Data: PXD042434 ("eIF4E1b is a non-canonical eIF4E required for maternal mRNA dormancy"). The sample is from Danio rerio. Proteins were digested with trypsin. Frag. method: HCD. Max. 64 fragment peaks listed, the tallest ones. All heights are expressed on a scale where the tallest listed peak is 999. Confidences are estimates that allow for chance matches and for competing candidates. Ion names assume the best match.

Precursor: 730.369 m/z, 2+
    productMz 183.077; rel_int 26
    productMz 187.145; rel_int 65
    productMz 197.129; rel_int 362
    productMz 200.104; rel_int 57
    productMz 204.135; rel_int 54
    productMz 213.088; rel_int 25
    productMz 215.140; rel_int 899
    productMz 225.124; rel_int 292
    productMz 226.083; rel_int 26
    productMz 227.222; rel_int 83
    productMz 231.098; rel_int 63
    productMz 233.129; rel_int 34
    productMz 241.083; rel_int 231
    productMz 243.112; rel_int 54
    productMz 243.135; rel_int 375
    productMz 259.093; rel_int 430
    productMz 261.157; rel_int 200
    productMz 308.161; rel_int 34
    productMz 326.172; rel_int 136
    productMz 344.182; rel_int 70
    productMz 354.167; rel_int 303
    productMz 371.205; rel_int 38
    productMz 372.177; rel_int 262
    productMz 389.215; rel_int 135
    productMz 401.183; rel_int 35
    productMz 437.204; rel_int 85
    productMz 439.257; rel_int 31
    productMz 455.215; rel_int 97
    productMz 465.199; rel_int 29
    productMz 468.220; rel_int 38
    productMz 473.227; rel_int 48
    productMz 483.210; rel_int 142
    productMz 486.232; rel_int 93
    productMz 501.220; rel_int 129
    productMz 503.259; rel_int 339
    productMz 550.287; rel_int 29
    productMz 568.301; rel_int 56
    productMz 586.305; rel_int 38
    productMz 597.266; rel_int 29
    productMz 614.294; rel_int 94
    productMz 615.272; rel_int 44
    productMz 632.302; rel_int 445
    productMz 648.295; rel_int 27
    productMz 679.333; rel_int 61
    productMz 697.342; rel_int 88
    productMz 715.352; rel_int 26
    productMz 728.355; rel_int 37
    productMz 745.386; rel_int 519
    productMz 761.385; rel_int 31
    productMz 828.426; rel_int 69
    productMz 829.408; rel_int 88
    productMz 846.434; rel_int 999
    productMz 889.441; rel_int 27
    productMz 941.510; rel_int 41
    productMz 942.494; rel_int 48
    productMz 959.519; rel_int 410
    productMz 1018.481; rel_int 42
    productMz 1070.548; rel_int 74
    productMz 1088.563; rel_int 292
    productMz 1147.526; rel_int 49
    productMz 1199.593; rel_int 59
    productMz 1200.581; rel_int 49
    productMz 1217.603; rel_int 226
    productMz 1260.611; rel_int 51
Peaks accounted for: 846.43 is y8 | 215.14 is a2 | 745.39 is y7 | 632.30 is y6 | 259.09 is internal EE | 959.52 is y9 | 243.14 is b2 | 503.26 is y5 | 354.17 is b3-H2O | 1088.56 is y10 | 225.12 is b2-H2O | 372.18 is b3 | 241.08 is internal EE-H2O | 1217.60 is y11 | 261.16 is y3 | 483.21 is b4-H2O | 389.22 is y4 | 501.22 is b4 | 486.23 is y5-NH3 | 697.34 is b6-H2O | 829.41 is y8-NH3 | 1070.55 is y10-H2O | 344.18 is a3 | 231.10 is internal EE-CO | 1199.59 is b10 | 204.14 is y2 | 243.11 is internal NQ | 1200.58 is y11-NH3 | 473.23 is a4 | 942.49 is y9-NH3 | 615.27 is y6-NH3 | 941.51 is y9-H2O | 371.21 is y4-H2O | 728.36 is y7-NH3 | 715.35 is b6
Likeliest peptide: ELEELTLENQGGK, confident
Formula: C61H102N16O25 | Calculated monoisotopic mass: 1458.7202 Da | Matched intensity: 81% | Backbone bonds with an ion: 10 of 12 | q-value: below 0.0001 | From protein: Eukaryotic translation initiation factor 5B (eif5b, A0A8M1QHW9) | Location: 56-68 | Taxon: Danio rerio | Precursor neutral mass: 1458.723 Da